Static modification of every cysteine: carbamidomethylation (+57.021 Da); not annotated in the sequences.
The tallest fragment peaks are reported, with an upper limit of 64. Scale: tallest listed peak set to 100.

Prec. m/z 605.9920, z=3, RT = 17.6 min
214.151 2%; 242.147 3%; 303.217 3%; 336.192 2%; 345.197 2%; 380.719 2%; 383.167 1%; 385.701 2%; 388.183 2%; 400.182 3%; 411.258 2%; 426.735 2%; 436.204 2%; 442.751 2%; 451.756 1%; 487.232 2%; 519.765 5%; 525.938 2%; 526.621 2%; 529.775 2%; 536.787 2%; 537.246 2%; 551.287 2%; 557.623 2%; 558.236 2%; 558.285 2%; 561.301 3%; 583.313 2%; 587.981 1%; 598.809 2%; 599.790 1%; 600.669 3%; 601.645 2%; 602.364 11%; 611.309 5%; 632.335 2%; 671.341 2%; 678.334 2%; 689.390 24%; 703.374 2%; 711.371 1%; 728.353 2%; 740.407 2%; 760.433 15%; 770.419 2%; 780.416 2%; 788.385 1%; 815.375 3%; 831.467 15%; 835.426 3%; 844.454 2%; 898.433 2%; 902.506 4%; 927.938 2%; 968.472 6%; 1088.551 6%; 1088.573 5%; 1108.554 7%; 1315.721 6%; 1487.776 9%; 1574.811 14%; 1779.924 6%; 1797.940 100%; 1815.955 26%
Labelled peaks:
303.22	y2+ +RK
602.36	y5+ +GEL
689.39	y6+ +S
345.20	y6++
760.43	y7+ +A
380.72	y7++
831.47	y8+ +A
902.51	y9+ +A
451.76	y9++
1088.57	y11+ +GE
1315.72	y13+ +KV
1487.78	y15+ +GD
1574.81	y16+ +S
844.45	y17++ +L
242.15	b2+ +QL
835.43	b17++
336.19	y6-H2O++
442.75	y9-H2O++
611.31	b6-H2O+
711.37	b7-NH3+
968.47	b10-NH3+
519.77	b11-H2O++
598.81	b13-H2O++
214.15	a2+
1815.96	prec+
388.18	internal SGDK
Interpretation: QLSGDKVGEAAASGELRK
Chance of being right: 99%
Competing matches: n/a
Chemical formula: C75H130N24O28; Calculated mass: 1814.9486 Da; Bonds covered: 12 of 17; Source protein: 30S ribosomal protein S1 (rpsA, Q57FY6); Protein positions: 441-458; Precursor neutral mass: 1814.954 Da

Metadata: Species sampled: Brucella abortus. Recorded for this sample: material: cell lysate; extract: Strep-tag affinity pull-down of MpcA (MagStrep XT beads). Protease for the digest: trypsin. Data were collected on timsTOF Pro.